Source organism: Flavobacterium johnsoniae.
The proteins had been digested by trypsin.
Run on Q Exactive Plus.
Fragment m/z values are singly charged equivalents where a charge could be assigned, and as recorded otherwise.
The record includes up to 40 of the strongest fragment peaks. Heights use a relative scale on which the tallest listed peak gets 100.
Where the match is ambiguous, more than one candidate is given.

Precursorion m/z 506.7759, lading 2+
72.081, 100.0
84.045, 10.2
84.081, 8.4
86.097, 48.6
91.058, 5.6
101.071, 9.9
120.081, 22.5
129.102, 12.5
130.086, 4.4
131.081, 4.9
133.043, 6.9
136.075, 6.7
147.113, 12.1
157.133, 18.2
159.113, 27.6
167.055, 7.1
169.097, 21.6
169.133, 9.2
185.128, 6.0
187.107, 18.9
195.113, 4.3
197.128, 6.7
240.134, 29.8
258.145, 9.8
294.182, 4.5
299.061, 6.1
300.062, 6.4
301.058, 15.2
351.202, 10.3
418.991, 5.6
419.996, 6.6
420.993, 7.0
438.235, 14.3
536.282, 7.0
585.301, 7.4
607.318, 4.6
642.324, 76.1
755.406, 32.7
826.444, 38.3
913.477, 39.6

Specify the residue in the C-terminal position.
The residue is lysine (K).

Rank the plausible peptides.
VSAIGFSGFK
Reliability: 0.99

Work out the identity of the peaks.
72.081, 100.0 [imm V]
84.045, 10.2 [none]
84.081, 8.4 [imm K-NH3]
86.097, 48.6 [imm L/I]
91.058, 5.6 [none]
101.071, 9.9 [none]
120.081, 22.5 [imm F]
129.102, 12.5 [y1-H2O]
130.086, 4.4 [y1-NH3]
131.081, 4.9 [none]
133.043, 6.9 [none]
136.075, 6.7 [none]
147.113, 12.1 [y1]
157.133, 18.2 [int AI-CO]
159.113, 27.6 [a2]
167.055, 7.1 [none]
169.097, 21.6 [b2-H2O]
169.133, 9.2 [none]
185.128, 6.0 [int AI]
187.107, 18.9 [b2]
195.113, 4.3 [none]
197.128, 6.7 [none]
240.134, 29.8 [b3-H2O]
258.145, 9.8 [b3]
294.182, 4.5 [y2]
299.061, 6.1 [none]
300.062, 6.4 [none]
301.058, 15.2 [none]
351.202, 10.3 [y3]
418.991, 5.6 [none]
419.996, 6.6 [none]
420.993, 7.0 [none]
438.235, 14.3 [y4]
536.282, 7.0 [none]
585.301, 7.4 [y5]
607.318, 4.6 [none]
642.324, 76.1 [y6]
755.406, 32.7 [y7]
826.444, 38.3 [y8]
913.477, 39.6 [y9]